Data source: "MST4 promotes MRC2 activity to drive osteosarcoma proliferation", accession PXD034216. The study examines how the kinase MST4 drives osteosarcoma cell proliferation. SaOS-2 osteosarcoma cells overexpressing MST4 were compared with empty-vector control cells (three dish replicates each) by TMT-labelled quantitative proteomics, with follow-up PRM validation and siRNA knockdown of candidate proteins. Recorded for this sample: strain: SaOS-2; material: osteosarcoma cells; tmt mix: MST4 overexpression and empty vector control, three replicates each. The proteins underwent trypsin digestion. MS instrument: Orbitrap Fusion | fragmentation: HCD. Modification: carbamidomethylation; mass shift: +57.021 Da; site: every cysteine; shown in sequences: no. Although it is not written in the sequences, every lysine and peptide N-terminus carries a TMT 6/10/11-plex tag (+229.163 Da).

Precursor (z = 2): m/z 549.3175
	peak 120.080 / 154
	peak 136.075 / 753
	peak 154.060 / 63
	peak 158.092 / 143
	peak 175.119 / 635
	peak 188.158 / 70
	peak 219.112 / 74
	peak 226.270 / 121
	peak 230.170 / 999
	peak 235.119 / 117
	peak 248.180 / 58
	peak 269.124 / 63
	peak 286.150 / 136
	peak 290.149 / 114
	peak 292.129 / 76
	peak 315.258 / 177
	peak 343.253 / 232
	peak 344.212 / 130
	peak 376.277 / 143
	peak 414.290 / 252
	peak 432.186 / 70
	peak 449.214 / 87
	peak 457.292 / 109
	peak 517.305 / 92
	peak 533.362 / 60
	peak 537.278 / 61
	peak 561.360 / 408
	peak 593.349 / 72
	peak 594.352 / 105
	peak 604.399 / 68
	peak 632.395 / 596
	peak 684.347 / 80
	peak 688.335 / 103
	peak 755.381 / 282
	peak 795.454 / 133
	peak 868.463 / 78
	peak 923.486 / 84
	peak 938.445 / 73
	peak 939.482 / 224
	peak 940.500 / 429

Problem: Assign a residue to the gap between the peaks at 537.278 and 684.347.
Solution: The observed gap, 147.069, agrees with the residue mass of phenylalanine (F), 147.068.

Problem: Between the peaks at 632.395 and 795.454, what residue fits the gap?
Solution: A gap of 163.059 fits tyrosine (Y), residue mass 163.063.

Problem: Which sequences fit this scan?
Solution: {"IAFAYQR": "99%"}

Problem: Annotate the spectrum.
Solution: 120.08 -> Imm-F, 136.08 -> Imm-Y, 158.09 -> y1-NH3, 175.12 -> y1, 219.11 -> int AF, 230.17 -> intact tag, 286.15 -> y2-NH3, 290.15 -> int AFA, 292.13 -> int YQ, 315.26 -> a1, 343.25 -> b1, 414.29 -> b2, 449.21 -> y3-NH3, 533.36 -> a3, 537.28 -> y4, 561.36 -> b3, 604.40 -> a4, 632.40 -> b4, 684.35 -> y5, 755.38 -> y6, 795.45 -> b5

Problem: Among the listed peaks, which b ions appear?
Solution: b1, b2, b3, b4 and b5.

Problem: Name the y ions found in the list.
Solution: y1, y4, y5 and y6.